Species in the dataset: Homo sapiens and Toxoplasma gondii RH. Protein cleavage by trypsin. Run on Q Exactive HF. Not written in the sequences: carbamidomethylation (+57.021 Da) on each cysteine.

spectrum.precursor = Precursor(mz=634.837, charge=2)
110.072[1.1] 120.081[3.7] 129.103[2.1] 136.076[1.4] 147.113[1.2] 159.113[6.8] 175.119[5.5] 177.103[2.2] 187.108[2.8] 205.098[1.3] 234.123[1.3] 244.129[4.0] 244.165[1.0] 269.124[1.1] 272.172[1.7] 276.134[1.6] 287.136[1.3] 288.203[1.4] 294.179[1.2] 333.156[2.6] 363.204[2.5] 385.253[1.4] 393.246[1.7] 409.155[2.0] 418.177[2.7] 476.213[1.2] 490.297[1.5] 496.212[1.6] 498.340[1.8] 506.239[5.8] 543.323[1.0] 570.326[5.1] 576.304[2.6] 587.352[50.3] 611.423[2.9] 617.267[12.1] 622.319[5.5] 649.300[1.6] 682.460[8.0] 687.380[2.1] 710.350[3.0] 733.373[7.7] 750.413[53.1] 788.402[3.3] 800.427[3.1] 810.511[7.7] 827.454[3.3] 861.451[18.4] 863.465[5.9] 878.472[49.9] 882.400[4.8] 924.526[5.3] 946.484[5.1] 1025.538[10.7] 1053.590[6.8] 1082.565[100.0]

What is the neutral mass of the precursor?
The m/z less the proton mass (1.00728), all multiplied by 2, is 1267.659 Da.

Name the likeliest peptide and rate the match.
SVGFQYPTTLR
Conf.: 0.99

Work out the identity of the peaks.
{"immonium F": 120.081, "immonium Y": 136.076, "a_2": 159.113, "y_1": 175.119, "GF-CO internal": 177.103, "b_2": 187.108, "GF internal": 205.098, "b_3": 244.129, "FQ internal": 276.134, "y_2": 288.203, "y_5++": 294.179, "GFQ internal": 333.156, "y_4": 490.297, "y_5-NH3": 570.326, "y_5": 587.352, "y_6": 750.413, "y_7-NH3": 861.451, "y_7": 878.472, "y_8": 1025.538, "y_9": 1082.565}

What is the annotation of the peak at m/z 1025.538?
Peak at m/z 1025.538, assigned y_8: the last 8 residues (FQYPTTLR), charge 1+.

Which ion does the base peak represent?
The peak at m/z 1082.565 is y_9: the last 9 residues (GFQYPTTLR), charge 1+.

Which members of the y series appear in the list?
y1, y2, y4, y5, y6, y7, y8 and y9.